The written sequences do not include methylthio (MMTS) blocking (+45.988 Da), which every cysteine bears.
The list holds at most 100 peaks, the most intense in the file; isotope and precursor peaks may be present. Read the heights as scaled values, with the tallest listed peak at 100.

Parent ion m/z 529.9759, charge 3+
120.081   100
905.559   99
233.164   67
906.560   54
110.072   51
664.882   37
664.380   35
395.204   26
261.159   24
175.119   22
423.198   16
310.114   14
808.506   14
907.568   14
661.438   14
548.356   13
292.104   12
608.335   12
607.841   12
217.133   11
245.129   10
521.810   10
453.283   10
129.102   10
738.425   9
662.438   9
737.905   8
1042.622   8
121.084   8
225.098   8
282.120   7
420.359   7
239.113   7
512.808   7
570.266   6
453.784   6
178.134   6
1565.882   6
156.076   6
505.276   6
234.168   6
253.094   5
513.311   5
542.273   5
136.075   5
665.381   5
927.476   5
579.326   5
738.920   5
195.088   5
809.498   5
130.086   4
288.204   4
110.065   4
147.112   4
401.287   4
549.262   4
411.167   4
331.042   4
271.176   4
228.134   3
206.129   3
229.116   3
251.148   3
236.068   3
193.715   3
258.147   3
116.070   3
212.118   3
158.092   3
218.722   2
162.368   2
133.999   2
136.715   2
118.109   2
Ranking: {"LFLGDHPFLFLIR": "99%"}
Chemical formula: C80H118N18O16 | Error: +5.4 ppm | Backbone bonds with an ion: 12 of 12 | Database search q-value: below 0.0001 | Source protein: Serpin-Z1C isoform X11 (LOC103518206, A0A1S3DHG4) | Taxon: Diaphorina citri | Measured neutral mass: 1586.906 Da | Order taken from the database: none
Fragment assignments:
mz,ion
110.07,imm(H)
120.08,imm(F)
121.08,imm(F) M+1
158.09,y1-NH3
175.12,y1
217.13,int PF-CO
225.10,int DH-CO
233.16,a2
234.17,a2 M+1
245.13,int PF
253.09,int DH
261.16,b2
271.18,y2-NH3
288.20,y2
310.11,int GDH
401.29,y3
423.20,int LGDH
453.28,y7^2
453.78,y7^2 M+1
521.81,y8^2
548.36,y4
579.33,y9^2
607.84,y10^2
661.44,y5
662.44,y5 M+1
664.38,y11^2
664.88,y11^2 M+1
665.38,y11^2 M+2
737.91,y12^2
808.51,y6
905.56,y7
906.56,y7 M+1
907.57,y7 M+2
927.48,b8
1042.62,y8

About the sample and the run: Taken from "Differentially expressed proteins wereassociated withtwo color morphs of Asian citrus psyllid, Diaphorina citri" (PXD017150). Taxon: Diaphorina citri. The proteins underwent trypsin digestion. MS instrument: Q Exactive.